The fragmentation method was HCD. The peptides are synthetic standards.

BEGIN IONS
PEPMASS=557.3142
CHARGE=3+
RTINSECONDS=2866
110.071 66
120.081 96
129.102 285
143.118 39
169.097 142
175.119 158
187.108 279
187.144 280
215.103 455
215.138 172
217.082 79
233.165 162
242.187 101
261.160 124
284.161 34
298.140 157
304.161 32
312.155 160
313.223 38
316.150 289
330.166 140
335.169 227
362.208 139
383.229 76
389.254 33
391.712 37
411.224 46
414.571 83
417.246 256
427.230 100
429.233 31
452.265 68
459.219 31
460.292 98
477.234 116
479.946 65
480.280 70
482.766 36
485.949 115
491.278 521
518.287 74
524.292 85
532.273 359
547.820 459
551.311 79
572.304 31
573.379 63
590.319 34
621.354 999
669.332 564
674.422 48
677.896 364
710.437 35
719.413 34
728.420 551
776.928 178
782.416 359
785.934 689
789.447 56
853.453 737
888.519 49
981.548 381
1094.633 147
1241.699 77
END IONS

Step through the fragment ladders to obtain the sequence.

Neutral mass 1668.921 Da (precursor m/z 557.3142, 3+).

Stepping through the y ions from the C-terminus, beginning from water plus a proton (19.018):
y1 175.119: +156.101 = R
y2 304.161: +129.042 = E
y3 417.246: +113.085 = L/I
y4 532.273: +115.027 = D
y5 669.332: +137.059 = H
y6 782.416: +113.084 = L/I
y7 853.453: +71.037 = A
y8 981.548: +128.095 = K
y9 1094.633: +113.085 = L/I
y10 1241.699: +147.066 = F
Step from the last y ion to MH+: 428.23 = a gap, not read here

For the b series, read from the N-terminus and start from a proton (1.007):
b2 215.103: +214.096 = perhaps D + V (order unknown)
b3 316.150: +101.047 = T
b4 429.233: +113.083 = L/I
b ion 888.519: +459.286 = a gap, not read here

What the steps support is [214.096 Da]TLFLKALHDLER; they leave the rest open. I and L are not distinguished.

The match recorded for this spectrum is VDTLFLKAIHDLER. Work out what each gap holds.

214.096: VD, 214.095 by calculation
Whole peptide: calculated 1668.920 Da, measured 1668.921.

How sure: high
Explained peaks:
- 175.12: y1+ +R
- 304.16: y2+ +E
- 417.25: y3+ +L
- 532.27: y4+ +D
- 669.33: y5+ +H
- 335.17: y5++
- 782.42: y6+ +I
- 391.71: y6++
- 853.45: y7+ +A
- 427.23: y7++
- 981.55: y8+ +K
- 491.28: y8++
- 1094.63: y9+ +L
- 547.82: y9++
- 1241.70: y10+ +F
- 621.35: y10++
- 677.90: y11++ +L
- 452.27: y11+++
- 728.42: y12++ +T
- 485.95: y12+++
- 785.93: y13++ +D
- 524.29: y13+++
- 215.10: b2+ +VD
- 316.15: b3+ +T
- 429.23: b4+ +L
- 888.52: b8+
- 482.77: y8-NH3++
- 719.41: y12-H2O++
- 776.93: y13-H2O++
- 298.14: b3-H2O+
- 411.22: b4-H2O+
- 187.11: a2+
- 551.31: precursor-H2O+++
- 187.14: int. TL-CO
- 215.14: int. TL
- 217.08: int. DT
- 233.17: int. LF-CO
- 242.19: int. LK
- 261.16: int. LF
- 312.16: int. DTL-H2O
- 313.22: int. LKA
- 330.17: int. DTL
- 362.21: int. TLF
- 389.25: int. FLK
- 460.29: int. FLKA
- 477.23: int. DTLF
- 110.07: H immonium
- 120.08: F immonium